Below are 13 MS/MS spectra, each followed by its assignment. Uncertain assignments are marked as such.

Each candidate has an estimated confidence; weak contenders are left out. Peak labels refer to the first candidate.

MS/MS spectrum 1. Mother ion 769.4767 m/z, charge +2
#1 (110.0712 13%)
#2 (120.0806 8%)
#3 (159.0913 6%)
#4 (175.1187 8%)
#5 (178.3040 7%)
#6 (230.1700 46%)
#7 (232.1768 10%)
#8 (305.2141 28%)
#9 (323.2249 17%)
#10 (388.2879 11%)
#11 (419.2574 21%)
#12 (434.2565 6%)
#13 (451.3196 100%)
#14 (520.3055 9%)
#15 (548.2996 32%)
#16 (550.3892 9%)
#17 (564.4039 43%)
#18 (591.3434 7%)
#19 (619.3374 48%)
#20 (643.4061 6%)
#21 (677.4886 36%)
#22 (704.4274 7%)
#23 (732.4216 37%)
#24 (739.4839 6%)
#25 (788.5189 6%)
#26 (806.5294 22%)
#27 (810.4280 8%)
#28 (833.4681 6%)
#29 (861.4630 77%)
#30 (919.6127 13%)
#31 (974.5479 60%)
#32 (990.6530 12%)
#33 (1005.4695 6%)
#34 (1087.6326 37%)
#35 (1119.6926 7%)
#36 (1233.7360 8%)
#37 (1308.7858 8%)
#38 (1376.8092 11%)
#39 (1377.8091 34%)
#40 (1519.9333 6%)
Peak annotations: y1+ 451.3196, y2+ 564.4039, y3+ 677.4886, y4+ 806.5294, y5+ 919.6127, y6+ 990.6530, y7+ 1119.6926, b1+ 419.2574, b2+ 548.2996, b3+ 619.3374, b4+ 732.4216, b5+ 861.4630, b6+ 974.5479, b7+ 1087.6326, y4-H2O+ 788.5189, a2+ 520.3055, a3+ 591.3434, a4+ 704.4274, a5+ 833.4681, whole tag 305.2141
Peptide candidates:
  (+304.21)-NEALELLK(+304.21)	very strong, 99%
Modified residues: a TMTpro tag on the N-terminus and a TMTpro tag on K8 | Error: +1.0 ppm | Intensity explained: 72%

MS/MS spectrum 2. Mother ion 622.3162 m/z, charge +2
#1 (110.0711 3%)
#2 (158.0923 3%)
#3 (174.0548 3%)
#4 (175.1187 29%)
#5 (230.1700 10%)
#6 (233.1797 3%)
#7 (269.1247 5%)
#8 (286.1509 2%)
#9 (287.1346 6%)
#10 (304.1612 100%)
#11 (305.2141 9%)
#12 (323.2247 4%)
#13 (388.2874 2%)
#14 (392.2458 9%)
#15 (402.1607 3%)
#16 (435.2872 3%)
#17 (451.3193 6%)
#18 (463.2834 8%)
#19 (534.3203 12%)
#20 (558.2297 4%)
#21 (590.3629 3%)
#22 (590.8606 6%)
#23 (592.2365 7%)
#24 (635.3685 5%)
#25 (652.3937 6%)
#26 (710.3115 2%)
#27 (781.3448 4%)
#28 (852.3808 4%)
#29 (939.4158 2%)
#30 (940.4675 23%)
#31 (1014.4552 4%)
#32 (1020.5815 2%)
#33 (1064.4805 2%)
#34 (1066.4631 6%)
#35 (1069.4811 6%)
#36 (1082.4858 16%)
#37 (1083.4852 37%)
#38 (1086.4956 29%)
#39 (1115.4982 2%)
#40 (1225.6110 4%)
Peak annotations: y1+ 175.1187, y2+ 304.1612, y5+ 710.3115, y6+ 781.3448, y7+ 852.3808, b1+ 392.2458, b2+ 463.2834, b3+ 534.3203, b4+ 635.3685, b6+ 940.4675, y1-NH3+ 158.0923, y2-H2O+ 286.1509, y2-NH3+ 287.1346, y3-NH3+ 402.1607, y4-NH3+ 592.2365, a2+ 435.2872, whole tag 305.2141
Peptide candidates:
  (+304.21)-SAATW(+3.99)DER	strong, 90%
Modified residues: a TMTpro tag on the N-terminus and oxidation to kynurenine on W5 | Error: +1.1 ppm | Intensity explained: 58%

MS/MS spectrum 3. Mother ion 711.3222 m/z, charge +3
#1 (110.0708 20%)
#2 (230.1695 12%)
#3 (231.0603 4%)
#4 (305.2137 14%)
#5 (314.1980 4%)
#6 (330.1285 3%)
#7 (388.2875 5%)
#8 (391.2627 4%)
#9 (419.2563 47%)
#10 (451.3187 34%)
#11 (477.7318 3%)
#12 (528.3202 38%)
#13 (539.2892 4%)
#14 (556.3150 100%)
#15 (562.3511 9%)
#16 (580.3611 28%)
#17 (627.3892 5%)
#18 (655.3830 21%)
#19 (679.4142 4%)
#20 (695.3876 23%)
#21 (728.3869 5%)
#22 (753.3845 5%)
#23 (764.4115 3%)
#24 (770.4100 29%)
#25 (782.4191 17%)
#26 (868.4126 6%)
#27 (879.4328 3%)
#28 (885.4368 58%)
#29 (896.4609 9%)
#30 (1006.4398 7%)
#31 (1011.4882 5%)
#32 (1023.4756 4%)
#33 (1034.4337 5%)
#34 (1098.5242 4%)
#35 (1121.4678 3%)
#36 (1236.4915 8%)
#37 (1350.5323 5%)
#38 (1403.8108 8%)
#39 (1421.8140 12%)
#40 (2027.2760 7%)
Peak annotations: y1+ 451.3187, y2+ 580.3611, y3+ 695.3876, y4+ 782.4191, y5+ 896.4609, y6+ 1011.4882, y7+ 1098.5242, b1+ 419.2563, b2+ 556.3150, b3+ 655.3830, b4+ 770.4100, b5+ 885.4368, b6+ 1034.4337, b7+ 1121.4678, b8+ 1236.4915, b9+ 1350.5323, y2-H2O+ 562.3511, y4-H2O+ 764.4115, y5-NH3+ 879.4328, b2-NH3+ 539.2892, b4-NH3+ 753.3845, b5-NH3+ 868.4126, a1+ 391.2627, a2+ 528.3202, a3+ 627.3892, a6+ 1006.4398, DD internal 231.0603, VDD internal 330.1285, Imm-H 110.0708, whole tag 305.2137
Peptide candidates:
  [+304.2071]-NHVDDC[+45.9877]SDNSDEK[+304.2071]	strong, 90%

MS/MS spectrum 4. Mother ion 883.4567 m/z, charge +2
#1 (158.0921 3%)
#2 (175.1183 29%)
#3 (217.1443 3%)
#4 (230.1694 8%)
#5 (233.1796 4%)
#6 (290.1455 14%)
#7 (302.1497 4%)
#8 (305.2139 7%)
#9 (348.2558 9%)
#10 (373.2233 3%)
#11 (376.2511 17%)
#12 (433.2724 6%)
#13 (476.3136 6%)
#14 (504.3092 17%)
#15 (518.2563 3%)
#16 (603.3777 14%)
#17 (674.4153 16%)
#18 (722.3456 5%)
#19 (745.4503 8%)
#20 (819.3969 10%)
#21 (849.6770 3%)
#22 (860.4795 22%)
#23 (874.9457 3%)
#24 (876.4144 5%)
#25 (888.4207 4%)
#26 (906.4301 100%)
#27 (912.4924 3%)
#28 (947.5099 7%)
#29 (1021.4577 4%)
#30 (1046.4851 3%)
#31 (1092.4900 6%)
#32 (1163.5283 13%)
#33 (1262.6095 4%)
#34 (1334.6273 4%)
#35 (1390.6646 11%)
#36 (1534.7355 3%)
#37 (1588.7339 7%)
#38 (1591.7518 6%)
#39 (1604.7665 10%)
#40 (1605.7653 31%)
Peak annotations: y1+ 175.1183, y2+ 290.1455, y4+ 518.2563, y6+ 722.3456, y7+ 819.3969, y8+ 906.4301, y9+ 1021.4577, y10+ 1092.4900, y11+ 1163.5283, y12+ 1262.6095, y14+ 1390.6646, b1+ 376.2511, b2+ 433.2724, b3+ 504.3092, b4+ 603.3777, b5+ 674.4153, b6+ 745.4503, b7+ 860.4795, b8+ 947.5099, y1-NH3+ 158.0921, y8-H2O+ 888.4207, a1+ 348.2558, a3+ 476.3136, precursor-NH3++ 874.9457, PGF internal 302.1497, whole tag 305.2139
Peptide candidates:
  (+304.21)-AGAVAADSPGFVEDR	very strong, 99%
Modified residues: a TMTpro tag on the N-terminus | Error: +1.2 ppm | Intensity explained: 79%

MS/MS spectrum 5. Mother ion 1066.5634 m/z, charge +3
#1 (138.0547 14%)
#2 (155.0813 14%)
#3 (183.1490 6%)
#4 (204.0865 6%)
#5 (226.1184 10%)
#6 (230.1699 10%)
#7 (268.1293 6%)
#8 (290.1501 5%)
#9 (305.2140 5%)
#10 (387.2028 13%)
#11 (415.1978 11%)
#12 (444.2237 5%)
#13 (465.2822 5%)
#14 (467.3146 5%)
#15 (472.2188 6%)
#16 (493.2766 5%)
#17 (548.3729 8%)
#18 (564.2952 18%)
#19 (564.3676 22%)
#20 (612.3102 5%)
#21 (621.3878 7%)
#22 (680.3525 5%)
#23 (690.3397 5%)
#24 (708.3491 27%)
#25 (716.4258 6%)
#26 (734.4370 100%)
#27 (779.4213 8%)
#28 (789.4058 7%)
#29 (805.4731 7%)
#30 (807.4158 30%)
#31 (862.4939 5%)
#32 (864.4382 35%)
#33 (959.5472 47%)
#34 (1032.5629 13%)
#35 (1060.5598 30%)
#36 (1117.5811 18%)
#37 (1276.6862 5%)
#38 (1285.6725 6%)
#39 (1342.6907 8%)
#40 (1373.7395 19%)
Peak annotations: y2+ 564.3676, y3+ 621.3878, y4+ 734.4370, y5+ 805.4731, y6+ 862.4939, y7+ 959.5472, y10+ 1276.6862, y11+ 1373.7395, b3+ 564.2952, b5+ 708.3491, b6+ 807.4158, b7+ 864.4382, b9+ 1060.5598, b10+ 1117.5811, b12+ 1285.6725, b13+ 1342.6907, y4-H2O+ 716.4258, b5-H2O+ 690.3397, b6-H2O+ 789.4058, a5+ 680.3525, a6+ 779.4213, a9+ 1032.5629, GP internal 155.0813, GPA internal 226.1184, GPP(+15.99) internal 268.1293, PP(+15.99)GF internal 415.1978, P(+15.99)GFPG internal 472.2188, PAGPIG internal 493.2766, whole tag 305.2140
Peptide candidates:
  (+304.21)-GSDGSVGPVGPAGPIGSAGPP(+15.99)GFPGAP(+15.99)GP(+15.99)K(+304.21)	moderate, 70%

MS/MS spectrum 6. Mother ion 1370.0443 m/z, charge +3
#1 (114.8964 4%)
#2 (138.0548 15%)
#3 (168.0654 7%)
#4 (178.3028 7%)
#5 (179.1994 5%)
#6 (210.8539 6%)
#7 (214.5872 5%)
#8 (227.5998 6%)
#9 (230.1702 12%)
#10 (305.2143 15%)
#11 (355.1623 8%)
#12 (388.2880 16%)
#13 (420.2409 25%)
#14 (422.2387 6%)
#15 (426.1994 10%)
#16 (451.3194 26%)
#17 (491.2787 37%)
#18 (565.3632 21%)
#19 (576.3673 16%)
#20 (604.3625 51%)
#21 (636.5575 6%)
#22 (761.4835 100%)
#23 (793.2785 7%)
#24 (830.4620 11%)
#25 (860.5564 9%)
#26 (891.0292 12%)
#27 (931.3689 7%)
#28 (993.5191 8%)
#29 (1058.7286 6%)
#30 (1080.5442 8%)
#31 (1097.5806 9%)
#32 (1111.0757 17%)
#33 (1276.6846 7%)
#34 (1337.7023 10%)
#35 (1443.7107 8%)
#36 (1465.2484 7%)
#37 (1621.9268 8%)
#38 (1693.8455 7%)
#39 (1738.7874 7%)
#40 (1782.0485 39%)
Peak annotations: y1+ 451.3194, y2+ 565.3632, y4+ 761.4835, y5+ 860.5564, y9+ 1337.7023, b1+ 420.2409, b2+ 491.2787, b3+ 604.3625, b5+ 830.4620, b6+ 993.5191, b7+ 1080.5442, b10+ 1443.7107, a3+ 576.3673, PQE internal 355.1623, PVPQ internal 422.2387, PQEA internal 426.1994, whole tag 305.2143
Peptide candidates:
  [+304.2071]-DALPEYSTFDVNMK[+304.2071]PVPQEAC[+45.9877]QEVPVNK[+304.2071] as its M+1 isotope	moderate, 80%
  [+304.2071]-DALPEYSTFDVN[+0.9840]MK[+304.2071]PVPQEAC[+45.9877]QEVPVNK[+304.2071]	very weak, 10%

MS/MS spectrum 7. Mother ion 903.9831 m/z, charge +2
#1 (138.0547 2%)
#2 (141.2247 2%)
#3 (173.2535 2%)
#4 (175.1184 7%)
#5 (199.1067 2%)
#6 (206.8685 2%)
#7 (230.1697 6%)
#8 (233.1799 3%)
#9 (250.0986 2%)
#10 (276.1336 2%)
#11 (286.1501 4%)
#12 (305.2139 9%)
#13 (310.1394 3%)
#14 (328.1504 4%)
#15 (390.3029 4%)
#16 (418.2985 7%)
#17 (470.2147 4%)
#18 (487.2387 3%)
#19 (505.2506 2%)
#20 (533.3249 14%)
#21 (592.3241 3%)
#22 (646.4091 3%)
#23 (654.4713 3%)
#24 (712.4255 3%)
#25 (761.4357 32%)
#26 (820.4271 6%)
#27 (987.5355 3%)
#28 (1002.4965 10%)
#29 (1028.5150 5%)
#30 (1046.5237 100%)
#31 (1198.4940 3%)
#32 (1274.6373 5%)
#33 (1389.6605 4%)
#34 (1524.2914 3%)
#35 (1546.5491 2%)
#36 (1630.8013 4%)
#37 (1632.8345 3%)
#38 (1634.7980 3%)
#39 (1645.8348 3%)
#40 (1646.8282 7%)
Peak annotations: y1+ 175.1184, y3+ 505.2506, y6+ 820.4271, y8+ 1046.5237, y10+ 1274.6373, y11+ 1389.6605, b1+ 418.2985, b2+ 533.3249, b3+ 646.4091, b4+ 761.4357, b6+ 987.5355, b11+ 1632.8345, y2-NH3+ 286.1501, y3-H2O+ 487.2387, y8-H2O+ 1028.5150, a1+ 390.3029, PET-H2O internal 310.1394, PET internal 328.1504, whole tag 305.2139
Peptide candidates:
  (+304.21)-LDIDPETITW(+15.99)QR	moderate, 75%

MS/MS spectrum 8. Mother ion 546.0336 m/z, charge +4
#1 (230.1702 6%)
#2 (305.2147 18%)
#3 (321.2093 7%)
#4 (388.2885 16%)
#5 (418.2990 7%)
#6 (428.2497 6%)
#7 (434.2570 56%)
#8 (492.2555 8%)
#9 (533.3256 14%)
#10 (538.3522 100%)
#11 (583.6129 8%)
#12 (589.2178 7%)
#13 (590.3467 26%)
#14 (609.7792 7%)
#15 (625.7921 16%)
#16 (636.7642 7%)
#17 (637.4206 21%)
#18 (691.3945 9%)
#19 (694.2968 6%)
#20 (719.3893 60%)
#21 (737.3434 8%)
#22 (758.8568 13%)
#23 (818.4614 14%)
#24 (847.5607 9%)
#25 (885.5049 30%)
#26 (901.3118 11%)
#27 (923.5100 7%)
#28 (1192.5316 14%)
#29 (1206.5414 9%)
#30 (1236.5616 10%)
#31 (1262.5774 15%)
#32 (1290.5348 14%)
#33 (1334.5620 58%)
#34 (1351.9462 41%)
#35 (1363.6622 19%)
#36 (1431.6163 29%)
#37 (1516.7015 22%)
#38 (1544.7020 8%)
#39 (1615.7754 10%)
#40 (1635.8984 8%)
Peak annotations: y2+ 538.3522, y3+ 637.4206, y5+ 847.5607, y8++ 625.7921, y9+ 1363.6622, b1+ 434.2570, b2+ 533.3256, b3+ 590.3467, b4+ 719.3893, b5+ 818.4614, b9+ 1334.5620, b10+ 1431.6163, b11+ 1544.7020, y6-NH3++ 492.2555, a4+ 691.3945, a11+ 1516.7015, whole tag 305.2147
Peptide candidates:
  (+304.21)-EVGEVLC(+45.99)TDPLVSK(+304.21) with a calcium ion in place of two protons (+37.947 Da) (unlocalised)	weak, 40%

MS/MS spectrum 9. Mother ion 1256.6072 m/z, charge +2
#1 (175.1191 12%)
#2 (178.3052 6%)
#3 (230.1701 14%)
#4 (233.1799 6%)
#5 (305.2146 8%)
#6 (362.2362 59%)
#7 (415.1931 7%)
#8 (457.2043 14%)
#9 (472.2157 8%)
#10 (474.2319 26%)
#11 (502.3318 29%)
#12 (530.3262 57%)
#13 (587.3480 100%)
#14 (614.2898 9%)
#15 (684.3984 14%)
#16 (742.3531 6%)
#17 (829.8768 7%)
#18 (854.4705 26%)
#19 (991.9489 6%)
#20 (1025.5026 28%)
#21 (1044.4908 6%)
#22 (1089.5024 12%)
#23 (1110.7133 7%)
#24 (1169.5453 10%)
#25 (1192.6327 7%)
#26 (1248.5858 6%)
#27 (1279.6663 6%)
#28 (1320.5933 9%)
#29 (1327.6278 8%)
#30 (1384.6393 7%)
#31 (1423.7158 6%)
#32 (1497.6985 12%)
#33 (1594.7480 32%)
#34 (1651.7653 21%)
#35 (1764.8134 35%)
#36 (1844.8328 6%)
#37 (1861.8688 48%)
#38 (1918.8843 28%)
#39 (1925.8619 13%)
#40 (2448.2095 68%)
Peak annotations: y1+ 175.1191, y4+ 474.2319, y10+ 1089.5024, y13+ 1320.5933, y17++ 829.8768, y20+ 1925.8619, y21++ 991.9489, b1+ 362.2362, b3+ 530.3262, b4+ 587.3480, b5+ 684.3984, b7+ 854.4705, b11+ 1192.6327, b12+ 1279.6663, b14+ 1423.7158, y4-NH3+ 457.2043, y6-CH4SO+ 614.2898, y7-CH4SO+ 742.3531, y10-CH4SO+ 1025.5026, y14-CH4SO+ 1327.6278, y15-CH4SO+ 1384.6393, y16-CH4SO+ 1497.6985, y17-CH4SO+ 1594.7480, y18-CH4SO+ 1651.7653, y19-CH4SO+ 1764.8134, y20-CH4SO+ 1861.8688, y21-CH4SO+ 1918.8843, a3+ 502.3318, whole tag 305.2146
Peptide candidates:
  (+304.21)-GPAGPP(+15.99)GPP(+15.99)GASGSP(+15.99)GLQGM(+15.99)P(+15.99)GER	very weak, 35%

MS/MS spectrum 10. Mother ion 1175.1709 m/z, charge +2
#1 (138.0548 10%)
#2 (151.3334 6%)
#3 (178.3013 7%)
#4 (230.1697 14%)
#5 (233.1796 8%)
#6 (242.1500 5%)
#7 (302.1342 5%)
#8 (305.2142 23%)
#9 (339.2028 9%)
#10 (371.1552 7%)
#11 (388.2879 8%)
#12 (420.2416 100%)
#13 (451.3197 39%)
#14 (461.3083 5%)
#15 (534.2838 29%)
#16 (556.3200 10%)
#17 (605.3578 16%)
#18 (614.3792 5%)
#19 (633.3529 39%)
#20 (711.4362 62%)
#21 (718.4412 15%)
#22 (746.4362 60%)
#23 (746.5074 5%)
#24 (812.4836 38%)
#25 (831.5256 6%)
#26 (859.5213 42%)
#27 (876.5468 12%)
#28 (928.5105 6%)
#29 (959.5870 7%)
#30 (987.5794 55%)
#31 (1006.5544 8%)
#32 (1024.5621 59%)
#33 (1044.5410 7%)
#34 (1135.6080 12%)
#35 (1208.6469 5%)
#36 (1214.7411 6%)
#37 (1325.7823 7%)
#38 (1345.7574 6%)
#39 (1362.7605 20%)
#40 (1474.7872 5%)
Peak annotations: y1+ 451.3197, y2+ 614.3792, y3+ 711.4362, y4+ 812.4836, y6+ 1024.5621, y9+ 1362.7605, b1+ 420.2416, b2+ 534.2838, b3+ 633.3529, b4+ 746.4362, b5+ 859.5213, b6+ 987.5794, b9+ 1325.7823, y6-H2O+ 1006.5544, a3+ 605.3578, a4+ 718.4412, a5+ 831.5256, a6+ 959.5870, LQ internal 242.1500, LQP internal 339.2028, whole tag 305.2142
Peptide candidates:
  (+304.21)-N(+0.98)NVILQPLQPDTPYK(+304.21)	very strong, 98%
Modified residues: a TMTpro tag on the N-terminus, deamidation on N1 and a TMTpro tag on K15 | Error: +1.5 ppm | Intensity explained: 82%

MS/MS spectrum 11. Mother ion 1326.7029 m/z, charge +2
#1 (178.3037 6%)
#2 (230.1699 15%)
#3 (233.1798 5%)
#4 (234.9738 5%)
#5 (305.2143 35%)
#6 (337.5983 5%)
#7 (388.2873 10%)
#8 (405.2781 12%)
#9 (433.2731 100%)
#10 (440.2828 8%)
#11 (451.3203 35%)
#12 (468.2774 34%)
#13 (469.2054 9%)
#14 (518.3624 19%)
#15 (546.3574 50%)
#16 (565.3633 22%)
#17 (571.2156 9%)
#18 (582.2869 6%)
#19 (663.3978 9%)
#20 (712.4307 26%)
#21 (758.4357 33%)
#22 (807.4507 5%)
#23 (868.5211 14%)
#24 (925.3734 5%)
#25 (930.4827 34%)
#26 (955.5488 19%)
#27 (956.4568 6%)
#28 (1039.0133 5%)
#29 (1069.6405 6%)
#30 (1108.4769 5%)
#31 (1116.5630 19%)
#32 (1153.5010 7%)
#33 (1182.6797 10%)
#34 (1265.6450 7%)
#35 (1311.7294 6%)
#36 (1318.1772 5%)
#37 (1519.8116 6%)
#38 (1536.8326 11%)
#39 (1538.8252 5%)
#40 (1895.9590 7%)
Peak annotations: y1+ 451.3203, y2+ 565.3633, y3+ 712.4307, y5+ 868.5211, y6+ 955.5488, y8+ 1182.6797, y9+ 1311.7294, y11+ 1536.8326, b1+ 433.2731, b2+ 546.3574, b4+ 758.4357, b6+ 930.4827, b7+ 1116.5630, y11-NH3+ 1519.8116, a1+ 405.2781, a2+ 518.3624, precursor-NH3++ 1318.1772, PQEN internal 469.2054, PN(+0.98)GDW internal 571.2156, PQENI internal 582.2869, whole tag 305.2143
Peptide candidates:
  (+304.21)-QLPN(+0.98)GDWPQENISGVFNK(+304.21)	very strong, 98%
Modified residues: a TMTpro tag on the N-terminus, deamidation on N4 and a TMTpro tag on K18 | Error: +2.7 ppm | Intensity explained: 75%

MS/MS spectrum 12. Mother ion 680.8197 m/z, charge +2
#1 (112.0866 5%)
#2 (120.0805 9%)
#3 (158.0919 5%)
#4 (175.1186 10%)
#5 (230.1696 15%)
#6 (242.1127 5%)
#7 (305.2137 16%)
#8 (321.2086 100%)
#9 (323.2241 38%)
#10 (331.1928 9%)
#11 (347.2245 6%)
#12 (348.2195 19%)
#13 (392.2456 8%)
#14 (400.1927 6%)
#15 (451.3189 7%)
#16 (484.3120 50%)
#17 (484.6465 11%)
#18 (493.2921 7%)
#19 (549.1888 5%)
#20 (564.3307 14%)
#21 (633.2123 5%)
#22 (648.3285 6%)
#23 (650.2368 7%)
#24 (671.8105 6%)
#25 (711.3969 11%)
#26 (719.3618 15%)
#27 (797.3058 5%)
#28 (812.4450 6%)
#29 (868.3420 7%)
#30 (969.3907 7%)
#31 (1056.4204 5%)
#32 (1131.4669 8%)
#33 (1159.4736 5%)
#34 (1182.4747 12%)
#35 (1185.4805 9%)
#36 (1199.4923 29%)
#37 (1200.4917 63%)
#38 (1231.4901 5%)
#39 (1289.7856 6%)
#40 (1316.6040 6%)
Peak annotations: y1+ 175.1186, y4+ 400.1927, y5+ 549.1888, y6+ 650.2368, y7+ 797.3058, y8+ 868.3420, y9+ 969.3907, b1+ 392.2456, b2+ 493.2921, b3+ 564.3307, b4+ 711.3969, b5+ 812.4450, y1-NH3+ 158.0919, y6-NH3+ 633.2123, precursor-H2O++ 671.8105, Imm-R-NH3 112.0866, Imm-F 120.0805, whole tag 305.2137
Peptide candidates:
  [+304.2071]-STAFTC[+45.9877]AN[-17.0265]GR	weak, 40%

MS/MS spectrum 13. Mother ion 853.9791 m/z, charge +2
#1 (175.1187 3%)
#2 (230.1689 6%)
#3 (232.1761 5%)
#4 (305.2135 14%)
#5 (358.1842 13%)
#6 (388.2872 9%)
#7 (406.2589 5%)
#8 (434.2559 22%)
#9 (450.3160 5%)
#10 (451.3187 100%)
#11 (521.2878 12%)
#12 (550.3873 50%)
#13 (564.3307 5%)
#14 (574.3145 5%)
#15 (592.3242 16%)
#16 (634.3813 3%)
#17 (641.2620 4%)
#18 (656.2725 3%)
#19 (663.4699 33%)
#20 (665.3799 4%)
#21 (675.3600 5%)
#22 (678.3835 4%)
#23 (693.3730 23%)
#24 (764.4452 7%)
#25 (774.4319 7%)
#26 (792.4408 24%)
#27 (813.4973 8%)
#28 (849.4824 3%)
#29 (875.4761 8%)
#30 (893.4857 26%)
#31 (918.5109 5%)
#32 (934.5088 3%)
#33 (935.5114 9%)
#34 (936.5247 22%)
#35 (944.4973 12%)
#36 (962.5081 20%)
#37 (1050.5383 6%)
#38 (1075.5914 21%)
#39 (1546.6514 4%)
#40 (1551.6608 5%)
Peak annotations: y1+ 451.3187, y2+ 550.3873, y3+ 663.4699, b1+ 434.2559, b2+ 521.2878, b3+ 592.3242, b4+ 693.3730, b5+ 792.4408, b6+ 893.4857, b3-H2O+ 574.3145, b4-H2O+ 675.3600, b5-H2O+ 774.4319, b6-H2O+ 875.4761, a1+ 406.2589, a3+ 564.3307, a4+ 665.3799, a5+ 764.4452, whole tag 305.2135
Peptide candidates:
  [+304.2071]-ESATVTC[+45.9877]LVK[+304.2071] as its M+2 isotope	strong, 90%

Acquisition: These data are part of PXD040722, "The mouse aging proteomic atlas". The sample was obtained from Mus musculus. The protein sample was treated with trypsin for digestion. Instrument used: Orbitrap Fusion Lumos.